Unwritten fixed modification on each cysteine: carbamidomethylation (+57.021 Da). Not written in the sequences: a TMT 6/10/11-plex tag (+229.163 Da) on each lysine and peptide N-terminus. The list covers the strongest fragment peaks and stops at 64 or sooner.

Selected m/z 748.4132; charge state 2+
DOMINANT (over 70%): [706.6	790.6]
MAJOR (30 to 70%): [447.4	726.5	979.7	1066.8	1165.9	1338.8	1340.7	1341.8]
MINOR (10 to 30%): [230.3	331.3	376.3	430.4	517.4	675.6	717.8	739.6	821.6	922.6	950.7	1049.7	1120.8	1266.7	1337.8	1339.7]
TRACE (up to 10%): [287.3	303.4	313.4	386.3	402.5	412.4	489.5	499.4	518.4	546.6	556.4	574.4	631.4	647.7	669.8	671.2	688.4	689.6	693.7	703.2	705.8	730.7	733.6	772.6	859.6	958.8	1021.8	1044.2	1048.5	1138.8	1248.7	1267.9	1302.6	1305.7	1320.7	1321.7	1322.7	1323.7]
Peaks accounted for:
303.4: a1
331.3: b1
376.3: y1
402.5: a2
412.4: b2-H2O
430.4: b2
447.4: y2
489.5: a3
499.4: b3-H2O
517.4: b3
518.4: b3 iso1
546.6: y3
556.4: b4-H2O
574.4: b4
647.7: a5
675.6: b5
688.4: y4-H2O
689.6: y4-NH3
706.6: y4
739.6: precursor-H2O++
772.6: b6-H2O
790.6: b6
821.6: y5
922.6: y6
950.7: b7
979.7: y7
1049.7: b8
1066.8: y8
1120.8: b9
1165.9: y9
ID: TVSGTDCVAK, 0.99
Chemical formula: C57[13C]8H112N14[15N]2O21S
Monoisotopic mass: 1494.8118 Da
Precursor mass error: +0.0 ppm
Share of listed intensity explained: 66%
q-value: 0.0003
Peptide ends: one end was not made by the enzyme

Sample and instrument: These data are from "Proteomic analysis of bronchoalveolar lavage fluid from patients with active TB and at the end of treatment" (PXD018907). The biological material was derived from Homo sapiens. Recorded for this sample: material: bronchoalveolar lavage fluid supernatant; mixed groups: active TB pretreatment and end of treatment in one TMT set; extract: albumin and IgG depleted, C18 StageTip fractionated peptides; fraction: fraction 3. The peptides come from proteins digested with trypsin. The fragmentation method was CID, and the measurements were made on Orbitrap Fusion Lumos. Expect fragment mass errors of up to 0.5 m/z.